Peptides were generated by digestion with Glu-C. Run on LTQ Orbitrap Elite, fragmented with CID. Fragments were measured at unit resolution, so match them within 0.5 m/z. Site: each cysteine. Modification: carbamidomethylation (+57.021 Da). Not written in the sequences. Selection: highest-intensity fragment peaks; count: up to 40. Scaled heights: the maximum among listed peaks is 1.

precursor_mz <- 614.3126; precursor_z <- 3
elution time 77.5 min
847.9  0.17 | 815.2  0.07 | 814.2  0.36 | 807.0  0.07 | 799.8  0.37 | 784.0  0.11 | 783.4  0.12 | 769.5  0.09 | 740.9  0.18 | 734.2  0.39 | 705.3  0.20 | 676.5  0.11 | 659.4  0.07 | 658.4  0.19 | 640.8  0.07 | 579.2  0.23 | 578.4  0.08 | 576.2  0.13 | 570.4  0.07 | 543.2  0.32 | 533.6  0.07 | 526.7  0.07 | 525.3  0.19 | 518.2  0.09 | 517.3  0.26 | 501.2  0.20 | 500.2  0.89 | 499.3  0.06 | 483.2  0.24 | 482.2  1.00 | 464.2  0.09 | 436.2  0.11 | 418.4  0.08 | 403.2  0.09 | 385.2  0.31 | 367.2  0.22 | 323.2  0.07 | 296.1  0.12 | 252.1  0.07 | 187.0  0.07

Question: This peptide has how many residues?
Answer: Number of residues: 15.

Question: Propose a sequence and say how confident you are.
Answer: DVFAKVEQEHPWVKE
Assignment confidence: secure

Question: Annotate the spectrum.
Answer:
- a2, 187.0
- y8++, 526.7
- y13+++ or b5-H2O, 543.2
- y14+++, 576.2
- y5, 658.4
- y5 iso1, 659.4
- y11++, 705.3
- b12++, 734.2
- b13++, 783.4
- y13++, 814.2
- b14++, 847.9

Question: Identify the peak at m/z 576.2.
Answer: m/z 576.2 is assigned as y14+++, that is, the last 14 residues (VFAKVEQEHPWVKE), charge 3+.

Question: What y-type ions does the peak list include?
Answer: y5, y8, y11, y13 and y14.

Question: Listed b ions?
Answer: b12, b13 and b14.